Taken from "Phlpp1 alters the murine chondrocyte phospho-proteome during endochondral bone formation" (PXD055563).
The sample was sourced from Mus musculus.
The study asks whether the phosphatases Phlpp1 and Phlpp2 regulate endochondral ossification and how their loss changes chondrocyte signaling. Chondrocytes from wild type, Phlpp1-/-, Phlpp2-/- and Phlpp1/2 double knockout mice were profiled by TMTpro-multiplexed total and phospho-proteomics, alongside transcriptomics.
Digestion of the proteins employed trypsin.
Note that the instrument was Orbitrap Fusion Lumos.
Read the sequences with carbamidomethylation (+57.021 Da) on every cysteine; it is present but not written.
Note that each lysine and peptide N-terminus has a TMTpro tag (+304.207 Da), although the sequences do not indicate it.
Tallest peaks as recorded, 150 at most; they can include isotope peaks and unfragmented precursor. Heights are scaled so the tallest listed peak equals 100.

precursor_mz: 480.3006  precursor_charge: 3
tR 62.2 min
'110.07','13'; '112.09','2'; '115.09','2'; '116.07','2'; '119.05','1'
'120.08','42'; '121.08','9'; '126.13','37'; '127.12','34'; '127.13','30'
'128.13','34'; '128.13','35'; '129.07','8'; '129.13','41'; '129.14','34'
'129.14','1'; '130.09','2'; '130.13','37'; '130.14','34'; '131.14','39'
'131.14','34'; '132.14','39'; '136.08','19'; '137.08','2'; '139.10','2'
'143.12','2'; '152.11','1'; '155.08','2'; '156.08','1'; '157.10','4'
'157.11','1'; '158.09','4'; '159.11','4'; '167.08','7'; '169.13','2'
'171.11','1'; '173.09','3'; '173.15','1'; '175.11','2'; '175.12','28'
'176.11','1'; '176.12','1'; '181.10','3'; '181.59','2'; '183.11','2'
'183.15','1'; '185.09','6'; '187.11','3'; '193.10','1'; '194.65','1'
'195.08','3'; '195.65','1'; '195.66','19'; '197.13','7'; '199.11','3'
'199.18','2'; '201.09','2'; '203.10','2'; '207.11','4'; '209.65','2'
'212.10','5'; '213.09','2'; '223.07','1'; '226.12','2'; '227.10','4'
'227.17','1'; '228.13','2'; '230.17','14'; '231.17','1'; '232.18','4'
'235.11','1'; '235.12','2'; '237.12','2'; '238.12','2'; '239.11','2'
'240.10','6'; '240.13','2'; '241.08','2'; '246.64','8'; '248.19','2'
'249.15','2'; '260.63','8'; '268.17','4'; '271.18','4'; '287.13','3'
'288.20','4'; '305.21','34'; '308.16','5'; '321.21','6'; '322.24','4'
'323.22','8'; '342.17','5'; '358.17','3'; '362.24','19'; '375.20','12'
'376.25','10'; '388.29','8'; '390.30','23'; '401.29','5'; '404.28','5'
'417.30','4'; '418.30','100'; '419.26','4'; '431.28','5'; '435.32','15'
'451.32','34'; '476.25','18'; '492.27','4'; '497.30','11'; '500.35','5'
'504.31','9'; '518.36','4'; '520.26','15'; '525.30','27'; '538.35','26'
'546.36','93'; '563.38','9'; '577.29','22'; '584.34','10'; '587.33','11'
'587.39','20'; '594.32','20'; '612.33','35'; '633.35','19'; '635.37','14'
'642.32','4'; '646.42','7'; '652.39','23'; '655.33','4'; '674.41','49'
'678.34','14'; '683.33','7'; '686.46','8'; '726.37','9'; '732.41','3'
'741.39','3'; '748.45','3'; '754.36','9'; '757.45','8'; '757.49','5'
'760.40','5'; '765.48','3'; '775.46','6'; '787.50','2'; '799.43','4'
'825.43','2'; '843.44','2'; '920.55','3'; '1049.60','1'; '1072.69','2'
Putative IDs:
1. IQQLNSK (confident, 98%)
Modified residues: only the fixed ones; Precursor error: -0.1 ppm; Bonds covered: 6 of 6; Source protein: Golgb1 protein (Golgb1, B2RWW2); Residues: 3027-3033; Taxon: Mus musculus; Measured neutral mass: 1437.880 Da
Fragment ions: b1 (418.30), b2 (546.36), b3 (674.41), tag reporter (129.13), tag reporter (131.14), tag reporter (132.14), tag reporter (126.13), tag reporter (130.13), tag reporter (128.13), tag reporter (127.12), tag reporter (128.13), y1 (451.32), tag reporter (131.14), tag reporter (129.14), whole tag (305.21), tag reporter (130.14), tag reporter (127.13), y2 (538.35), y3 (652.39), a1 (390.30), y3-NH3 (635.37), a3 (646.42), a2 (518.36), y4 (765.48), y4-NH3 (748.45), b4 (787.50), tag reporter (129.14)